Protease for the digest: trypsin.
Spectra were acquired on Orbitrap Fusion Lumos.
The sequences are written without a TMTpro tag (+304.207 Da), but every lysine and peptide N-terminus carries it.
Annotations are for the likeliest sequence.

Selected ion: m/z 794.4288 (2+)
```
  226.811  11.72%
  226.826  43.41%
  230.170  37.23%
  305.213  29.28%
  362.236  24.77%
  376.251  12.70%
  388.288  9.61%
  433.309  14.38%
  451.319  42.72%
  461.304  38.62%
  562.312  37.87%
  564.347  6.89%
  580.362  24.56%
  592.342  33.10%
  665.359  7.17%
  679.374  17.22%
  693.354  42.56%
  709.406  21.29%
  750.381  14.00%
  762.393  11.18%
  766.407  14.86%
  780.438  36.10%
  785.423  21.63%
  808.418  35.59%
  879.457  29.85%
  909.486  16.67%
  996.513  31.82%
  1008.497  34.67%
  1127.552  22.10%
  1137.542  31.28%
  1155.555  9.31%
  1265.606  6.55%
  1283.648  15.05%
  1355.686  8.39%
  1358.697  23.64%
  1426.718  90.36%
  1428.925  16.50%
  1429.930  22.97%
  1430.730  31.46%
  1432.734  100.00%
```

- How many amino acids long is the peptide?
  9 residues.

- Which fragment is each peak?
  451.319  y(1)
580.362  y(2)
709.406  y(3)
780.438  y(4)
909.486  y(5)
996.513  y(6)
1127.552  y(7)
362.236  b(1)
461.304  b(2)
592.342  b(3)
679.374  b(4)
808.418  b(5)
879.457  b(6)
1008.497  b(7)
1137.542  b(8)
433.309  a(2)
564.347  a(3)
785.423  precursor-H2O^2
305.213  intact tag

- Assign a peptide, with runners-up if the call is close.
  * GVMSEAEEK (prob. 99%)

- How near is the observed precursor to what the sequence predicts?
  Theory gives m/z 794.4308; the error is then -2.6 ppm.

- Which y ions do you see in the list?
  y1, y2, y3, y4, y5, y6 and y7.

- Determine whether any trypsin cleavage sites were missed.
  No, none.